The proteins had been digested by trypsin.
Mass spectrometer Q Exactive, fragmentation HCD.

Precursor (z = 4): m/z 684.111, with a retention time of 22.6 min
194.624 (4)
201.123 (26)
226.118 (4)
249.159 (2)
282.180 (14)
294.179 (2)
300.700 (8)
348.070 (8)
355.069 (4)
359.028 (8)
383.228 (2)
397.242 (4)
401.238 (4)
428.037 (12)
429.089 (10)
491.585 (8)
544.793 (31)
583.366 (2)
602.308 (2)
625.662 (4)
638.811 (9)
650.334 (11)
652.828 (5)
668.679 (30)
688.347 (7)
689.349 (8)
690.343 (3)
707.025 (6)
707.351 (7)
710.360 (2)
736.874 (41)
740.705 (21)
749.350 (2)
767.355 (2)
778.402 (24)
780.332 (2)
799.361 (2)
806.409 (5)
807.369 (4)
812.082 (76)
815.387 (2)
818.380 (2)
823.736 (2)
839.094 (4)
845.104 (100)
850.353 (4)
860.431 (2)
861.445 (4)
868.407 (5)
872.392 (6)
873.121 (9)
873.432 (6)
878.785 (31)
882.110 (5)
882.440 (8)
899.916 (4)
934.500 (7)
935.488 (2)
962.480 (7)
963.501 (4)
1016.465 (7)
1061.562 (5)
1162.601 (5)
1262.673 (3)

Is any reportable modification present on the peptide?
No, nothing to report.

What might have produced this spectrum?
VTVTLTDERFVPATDASSNEGLVRR
Probability: 99%
Other contenders: none

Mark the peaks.
300.700 (y5++), 544.793 (y10++), 602.308 (y11++), 652.828 (y12++), 688.347 (y13++), 736.874 (y14++), 491.585 (y14+++), 625.662 (y17+++), 668.679 (y18+++), 707.025 (y19+++), 740.705 (y20+++), 778.402 (y21+++), 812.082 (y22+++), 845.104 (y23+++), 878.785 (y24+++), 201.123 (b2), 401.238 (b4), 1162.601 (b10), 583.366 (y5-NH3), 282.180 (b3-H2O), 383.228 (b4-H2O)

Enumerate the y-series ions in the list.
y5, y10, y11, y12, y13, y14, y17, y18, y19, y20, y21, y22, y23 and y24.

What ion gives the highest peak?
Assignment for m/z 845.104: y23+++, i.e. the last 23 residues (VTLTDERFVPATDASSNEGLVRR), charge 3+.